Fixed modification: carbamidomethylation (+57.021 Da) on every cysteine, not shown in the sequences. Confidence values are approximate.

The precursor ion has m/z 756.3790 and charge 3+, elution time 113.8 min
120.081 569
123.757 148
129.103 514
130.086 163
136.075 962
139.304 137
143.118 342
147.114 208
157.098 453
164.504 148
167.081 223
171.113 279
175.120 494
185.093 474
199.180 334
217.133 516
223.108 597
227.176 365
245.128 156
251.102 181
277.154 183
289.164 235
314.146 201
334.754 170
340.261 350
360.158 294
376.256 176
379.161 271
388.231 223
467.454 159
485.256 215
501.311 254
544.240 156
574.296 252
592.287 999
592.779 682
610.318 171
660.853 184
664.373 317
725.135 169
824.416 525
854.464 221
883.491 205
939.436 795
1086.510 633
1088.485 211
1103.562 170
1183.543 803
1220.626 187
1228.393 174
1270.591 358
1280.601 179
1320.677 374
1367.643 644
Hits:
#1 FLQNAIGGVPSPFDCYLVNR, very strong
Modified residues: only the fixed ones | Mass error: -2.3 ppm | Share of listed intensity explained: 66% | Observed mass: 2266.115 Da | Residues whose order the peaks leave open: F1-A5, I6-V9
Ions assigned: y1 +R 175.120, y2 +N 289.164, y3 +V 388.231, y4 +L 501.311, y5 +Y 664.373, y6 +C 824.416, y7 +D 939.436, y8 +F 1086.510, y9 +P 1183.543, y9^2 592.287, y10 +S 1270.591, y11 +P 1367.643, b5 574.296, b4-H2O 485.256, internal GV-CO 129.103, internal IG-CO 143.118, internal GV 157.098, internal PS-H2O 167.081, internal IG 171.113, internal PS 185.093, internal PF-CO 217.133, internal PF 245.128, internal YL 277.154, internal QNA 314.146, internal PFD 360.158, internal PSPFD 544.240, immonium F 120.081, immonium Y 136.075

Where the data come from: Protease for the digest: trypsin. Acquisition instrument: Q Exactive HF.